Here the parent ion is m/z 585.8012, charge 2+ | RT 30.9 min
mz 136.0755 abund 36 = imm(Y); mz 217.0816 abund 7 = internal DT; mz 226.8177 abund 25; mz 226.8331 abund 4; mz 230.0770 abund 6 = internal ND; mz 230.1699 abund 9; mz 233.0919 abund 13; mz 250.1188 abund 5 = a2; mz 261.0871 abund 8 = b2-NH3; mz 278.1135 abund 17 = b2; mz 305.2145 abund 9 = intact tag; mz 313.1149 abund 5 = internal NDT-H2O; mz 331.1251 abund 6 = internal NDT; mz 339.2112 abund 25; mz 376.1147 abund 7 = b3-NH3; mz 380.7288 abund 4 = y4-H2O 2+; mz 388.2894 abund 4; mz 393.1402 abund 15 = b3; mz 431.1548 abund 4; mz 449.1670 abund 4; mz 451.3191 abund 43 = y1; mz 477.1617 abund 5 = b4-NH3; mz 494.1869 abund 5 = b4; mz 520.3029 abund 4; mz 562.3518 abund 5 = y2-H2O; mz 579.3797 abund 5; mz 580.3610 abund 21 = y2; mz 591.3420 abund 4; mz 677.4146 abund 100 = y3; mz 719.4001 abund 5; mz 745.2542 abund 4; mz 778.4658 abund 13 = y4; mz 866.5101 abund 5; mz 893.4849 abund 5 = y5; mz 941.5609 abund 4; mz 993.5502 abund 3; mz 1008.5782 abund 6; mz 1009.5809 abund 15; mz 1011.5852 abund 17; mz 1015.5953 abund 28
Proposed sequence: YNDTPEK(tmtpro) 99%
PTMs: a TMTpro tag on K7
Explained intensity: 63%
Cleavages seen: 5 of 6
Observed mass: 1169.588 Da
Residues the ladder does not order: Y1-N2

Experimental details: The digest was prepared with trypsin. Mass spectrometer used: Orbitrap Fusion Lumos.